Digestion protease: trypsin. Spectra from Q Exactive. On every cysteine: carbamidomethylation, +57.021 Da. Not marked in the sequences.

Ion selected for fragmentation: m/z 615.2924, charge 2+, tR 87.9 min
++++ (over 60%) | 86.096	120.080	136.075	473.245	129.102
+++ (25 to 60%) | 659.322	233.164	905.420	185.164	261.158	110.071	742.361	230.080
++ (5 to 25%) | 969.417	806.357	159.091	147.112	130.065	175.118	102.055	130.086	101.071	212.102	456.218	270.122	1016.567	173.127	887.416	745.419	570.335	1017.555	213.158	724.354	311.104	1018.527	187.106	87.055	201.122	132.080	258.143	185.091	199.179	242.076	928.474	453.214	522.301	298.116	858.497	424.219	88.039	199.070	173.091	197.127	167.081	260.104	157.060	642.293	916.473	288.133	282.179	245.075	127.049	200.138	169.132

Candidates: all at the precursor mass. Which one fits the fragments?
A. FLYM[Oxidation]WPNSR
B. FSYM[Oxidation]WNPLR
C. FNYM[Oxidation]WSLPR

The answer is A, FLYM[Oxidation]WPNSR. The b and y ions that match come to 7 for A, 1 for B and 1 for C.

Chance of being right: 99%
Peak identities: 86.096 (imm(L/I)); 87.055 (imm(N)); 120.080 (imm(F)); 136.075 (imm(Y)); 159.091 (imm(W)); 175.118 (y1); 212.102 (int(PN)); 233.164 (a2); 261.158 (b2); 311.104 (int(YM[Oxidation])); 424.219 (b3); 456.218 (y4-NH3); 473.245 (y4); 642.293 (y5-NH3); 659.322 (y5); 742.361 (y6-CH4SO); 806.357 (y6); 905.420 (y7-CH4SO); 969.417 (y7)